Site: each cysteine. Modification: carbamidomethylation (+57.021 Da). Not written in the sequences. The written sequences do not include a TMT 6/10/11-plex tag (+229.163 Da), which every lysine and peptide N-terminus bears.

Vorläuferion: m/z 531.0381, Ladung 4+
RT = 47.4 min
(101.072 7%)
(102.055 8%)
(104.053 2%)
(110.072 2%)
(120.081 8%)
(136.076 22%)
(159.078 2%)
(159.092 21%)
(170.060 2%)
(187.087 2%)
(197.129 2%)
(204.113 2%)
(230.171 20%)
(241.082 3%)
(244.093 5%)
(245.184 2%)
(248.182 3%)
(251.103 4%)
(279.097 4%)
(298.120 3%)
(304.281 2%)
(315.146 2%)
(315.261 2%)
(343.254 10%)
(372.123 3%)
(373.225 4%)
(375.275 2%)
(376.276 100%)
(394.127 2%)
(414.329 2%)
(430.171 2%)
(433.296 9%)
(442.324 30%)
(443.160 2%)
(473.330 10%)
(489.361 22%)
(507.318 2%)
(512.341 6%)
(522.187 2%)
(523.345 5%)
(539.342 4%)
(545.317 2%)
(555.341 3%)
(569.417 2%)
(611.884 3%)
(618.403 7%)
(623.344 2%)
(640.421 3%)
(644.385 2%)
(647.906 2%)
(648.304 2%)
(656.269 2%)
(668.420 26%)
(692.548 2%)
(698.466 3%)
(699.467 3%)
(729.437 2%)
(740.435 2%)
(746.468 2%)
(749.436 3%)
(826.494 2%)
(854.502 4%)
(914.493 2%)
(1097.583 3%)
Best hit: IVPEWQDYDQEIK, confident
Molecular formula: C92[13C]8H151N19[15N]2O29; Calculated mass: 2120.1196 Da; Precursor neutral mass: 2120.123 Da
Fragment matches:
376.276  y1
442.324  b2
668.420  b4
489.361  y2
136.076  immonium Y
159.092  immonium W
230.171  tag ion
343.254  b1
102.055  immonium E
618.403  y3
101.072  immonium Q
244.093  int QD
251.103  int DY-CO
854.502  b5
279.097  int DY
1097.583  b7
640.421  a4
197.129  int VP
656.269  int PEWQD
414.329  a2
746.468  y4
430.171  int WQD
245.184  y2^2
729.437  y4-NH3
522.187  int QDYD
315.261  a1
394.127  int DYD
315.146  int WQ

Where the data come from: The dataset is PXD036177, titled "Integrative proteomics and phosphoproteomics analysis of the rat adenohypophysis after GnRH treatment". The sample was taken from Rattus norvegicus. Experimental condition: material: adenohypophysis; multiplexed conditions: negative control and GnRH (gonadorelin) treated. Cleaved with trypsin. MS/MS on Q Exactive HF, fragmentation by HCD.